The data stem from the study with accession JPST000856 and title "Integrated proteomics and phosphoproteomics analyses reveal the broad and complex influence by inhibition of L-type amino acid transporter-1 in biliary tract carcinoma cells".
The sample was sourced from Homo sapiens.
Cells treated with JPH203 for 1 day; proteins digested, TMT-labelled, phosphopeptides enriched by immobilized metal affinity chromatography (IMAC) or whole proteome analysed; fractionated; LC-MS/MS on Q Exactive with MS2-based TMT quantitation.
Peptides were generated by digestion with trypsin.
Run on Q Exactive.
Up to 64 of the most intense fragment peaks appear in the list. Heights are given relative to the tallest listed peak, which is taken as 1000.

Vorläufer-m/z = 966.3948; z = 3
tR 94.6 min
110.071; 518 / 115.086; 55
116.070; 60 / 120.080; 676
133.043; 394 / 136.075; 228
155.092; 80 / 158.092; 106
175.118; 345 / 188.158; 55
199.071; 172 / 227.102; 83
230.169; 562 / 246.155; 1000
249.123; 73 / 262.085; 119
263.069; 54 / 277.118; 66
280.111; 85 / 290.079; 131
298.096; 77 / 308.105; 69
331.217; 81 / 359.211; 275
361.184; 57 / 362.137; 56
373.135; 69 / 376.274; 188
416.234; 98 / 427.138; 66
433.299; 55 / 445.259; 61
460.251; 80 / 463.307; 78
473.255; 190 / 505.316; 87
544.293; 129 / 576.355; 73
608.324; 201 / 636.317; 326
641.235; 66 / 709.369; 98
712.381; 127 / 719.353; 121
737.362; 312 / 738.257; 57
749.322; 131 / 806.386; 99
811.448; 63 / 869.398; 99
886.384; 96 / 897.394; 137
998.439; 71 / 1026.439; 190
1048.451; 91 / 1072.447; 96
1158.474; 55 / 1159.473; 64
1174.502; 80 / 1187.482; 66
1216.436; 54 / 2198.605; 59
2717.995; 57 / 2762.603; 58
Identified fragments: y1 +R (175.118), y2 +A (246.155), y3 +D (361.184), y4 +V (460.251), y6 +C[Carbamidomethyl]E (749.322), y7 +H (886.384), y9 +GE (1072.447), b1 +[TMT6plex]-E (359.211), b2 +G (416.234), b3 +G (473.255), b4 +Y (636.317), b5 +T (737.362), b6 +C[Carbamidomethyl] (897.394), b7 +E (1026.439), y1-NH3 (158.092), b5-H2O (719.353), a1 (331.217), a3 (445.259), a4 (608.324), a5 (709.369), a6 (869.398), a7 (998.439), internal-FT (249.123), internal-TC[Carbamidomethyl] (262.085), internal-FE (277.118), internal-C[Carbamidomethyl]F-CO (280.111), internal-C[Carbamidomethyl]E (290.079), internal-HC[Carbamidomethyl] (298.096), internal-C[Carbamidomethyl]F (308.105), internal-EHC[Carbamidomethyl] (427.138), imm(H) (110.071), imm(F) (120.080), imm(C(cam)) (133.043), imm(Y) (136.075), whole tag (230.169)
Sequence: [TMT6plex]-EGGYTC[Carbamidomethyl]EC[Carbamidomethyl]FEDFTGEHC[Carbamidomethyl]EVDAR
Confidence in the match: near certain, 99%
Formula: C117[13C]4H174N31[15N]O45S3
Error: +1.7 ppm
Source protein: Cadherin EGF LAG seven-pass G-type receptor 1 (CELSR1, Q9NYQ6)
Position in protein: 1382-1403
Measured neutral mass: 2896.163 Da
Residues the ladder does not order: C8-T13, G14-E15, C17-E18